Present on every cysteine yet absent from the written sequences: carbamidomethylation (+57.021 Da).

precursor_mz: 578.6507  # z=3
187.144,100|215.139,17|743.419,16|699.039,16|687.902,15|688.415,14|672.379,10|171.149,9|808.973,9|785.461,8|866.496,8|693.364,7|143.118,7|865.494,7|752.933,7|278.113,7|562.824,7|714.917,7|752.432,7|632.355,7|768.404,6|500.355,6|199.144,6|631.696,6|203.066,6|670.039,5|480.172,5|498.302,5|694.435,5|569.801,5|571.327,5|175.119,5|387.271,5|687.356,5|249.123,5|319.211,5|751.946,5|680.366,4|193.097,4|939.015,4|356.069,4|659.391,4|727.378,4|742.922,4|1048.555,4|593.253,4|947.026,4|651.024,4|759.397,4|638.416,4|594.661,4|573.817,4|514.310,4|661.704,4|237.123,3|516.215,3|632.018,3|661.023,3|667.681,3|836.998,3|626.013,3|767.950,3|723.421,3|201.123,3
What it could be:
* VVTYGMANLLTGPK[GG]R, probable
Molecular formula: C76H128N22O22S
Theoretical neutral mass: 1732.9294 Da
Precursor mass error: +0.5 ppm
Share of listed intensity explained: 12%
Bonds covered: 6 of 14
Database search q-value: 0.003
Precursor neutral mass: 1732.930 Da
Residues the ladder does not order: T3-L9, P13-K14
Fragment annotation: a2 = 171.149; y1 = 175.119; b2 = 199.144; y3 = 514.310; y4 = 571.327; y5 = 672.379; y13-H2O^2 = 759.397; y13^2 = 768.404; y6 = 785.461

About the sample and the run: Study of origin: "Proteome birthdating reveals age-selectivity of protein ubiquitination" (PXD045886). Sampled organism(s): Homo sapiens. The study develops proteome birthdating, which barcodes proteins by their time of synthesis with NeuCode isotopic lysine labels, to measure turnover and the age distribution of ubiquitinated proteins in human cells. These two runs are vehicle (DMSO) treated replicates. Sample details: treatment: vehicle (DMSO). Proteins were digested with trypsin. Spectra were recorded on Orbitrap Fusion Lumos using HCD fragmentation.